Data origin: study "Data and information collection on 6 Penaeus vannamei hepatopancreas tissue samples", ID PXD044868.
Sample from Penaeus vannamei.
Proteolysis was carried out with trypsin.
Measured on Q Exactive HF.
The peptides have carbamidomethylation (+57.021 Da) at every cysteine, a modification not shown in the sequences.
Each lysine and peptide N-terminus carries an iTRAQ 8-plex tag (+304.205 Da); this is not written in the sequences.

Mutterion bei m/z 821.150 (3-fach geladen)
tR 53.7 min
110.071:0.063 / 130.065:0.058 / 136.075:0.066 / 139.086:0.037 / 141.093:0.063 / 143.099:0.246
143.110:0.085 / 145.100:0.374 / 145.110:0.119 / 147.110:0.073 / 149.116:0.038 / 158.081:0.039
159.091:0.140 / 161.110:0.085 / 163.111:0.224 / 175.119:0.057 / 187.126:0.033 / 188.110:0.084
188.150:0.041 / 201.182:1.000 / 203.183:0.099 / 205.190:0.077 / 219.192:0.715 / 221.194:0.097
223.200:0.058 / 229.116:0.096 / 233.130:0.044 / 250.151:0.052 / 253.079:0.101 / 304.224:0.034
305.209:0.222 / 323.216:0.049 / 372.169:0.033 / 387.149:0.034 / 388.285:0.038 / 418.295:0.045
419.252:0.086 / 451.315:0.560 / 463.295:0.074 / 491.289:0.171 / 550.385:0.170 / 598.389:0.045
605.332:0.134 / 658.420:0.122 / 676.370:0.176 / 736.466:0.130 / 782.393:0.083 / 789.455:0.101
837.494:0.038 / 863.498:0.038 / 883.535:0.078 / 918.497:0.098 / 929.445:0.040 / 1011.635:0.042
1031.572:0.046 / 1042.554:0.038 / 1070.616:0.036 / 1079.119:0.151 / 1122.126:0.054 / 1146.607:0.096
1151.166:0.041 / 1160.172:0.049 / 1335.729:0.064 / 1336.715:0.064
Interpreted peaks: imm(W) (159.091), y1+ (451.315), a1+ (463.295), b1+ (491.289), y2+ (550.385), b2+ (605.332), y5++ (658.420), b3+ (676.370), y3+ (736.466), b4+ (789.455), b9++ (863.498), y4+ (883.535), b5+ (918.497), b6+ (1031.572), b7+ (1146.607)
Candidates, best first:
#1 WNAIELDKFWVK (confidence 99%)
Mods: only the fixed ones
Calculated monoisotopic mass: 2460.4297 Da
Intensity explained: 28%